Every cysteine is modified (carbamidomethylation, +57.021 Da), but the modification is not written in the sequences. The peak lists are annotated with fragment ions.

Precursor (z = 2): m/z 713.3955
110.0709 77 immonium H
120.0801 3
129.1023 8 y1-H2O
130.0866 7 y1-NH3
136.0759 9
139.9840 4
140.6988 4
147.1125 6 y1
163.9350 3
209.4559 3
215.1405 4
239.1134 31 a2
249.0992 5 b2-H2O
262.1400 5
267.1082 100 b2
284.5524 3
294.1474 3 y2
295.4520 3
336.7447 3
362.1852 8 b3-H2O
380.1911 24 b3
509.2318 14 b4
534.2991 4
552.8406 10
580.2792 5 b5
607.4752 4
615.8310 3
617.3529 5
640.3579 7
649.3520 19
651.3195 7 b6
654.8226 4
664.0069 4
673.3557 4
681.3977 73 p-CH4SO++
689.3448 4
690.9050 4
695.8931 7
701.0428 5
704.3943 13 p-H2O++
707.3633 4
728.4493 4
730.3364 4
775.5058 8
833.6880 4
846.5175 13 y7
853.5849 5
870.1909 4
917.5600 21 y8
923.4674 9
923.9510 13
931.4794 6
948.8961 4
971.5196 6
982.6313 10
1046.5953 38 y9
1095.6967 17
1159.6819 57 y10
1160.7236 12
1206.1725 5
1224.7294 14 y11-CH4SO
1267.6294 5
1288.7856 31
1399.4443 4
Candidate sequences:
#1 HEIEAAIVRIM(+15.99)K (near certain, 99%)
Modifications: oxidation on M11
Mass error: -3.2 ppm
Explained intensity: 65%
Organism: Homo sapiens
Observed mass: 1424.776 Da
Order taken from the database: H1-E2, I7-I10

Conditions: Source organism: Homo sapiens. The sample was digested using trypsin. For these spectra the fragmentation method was HCD.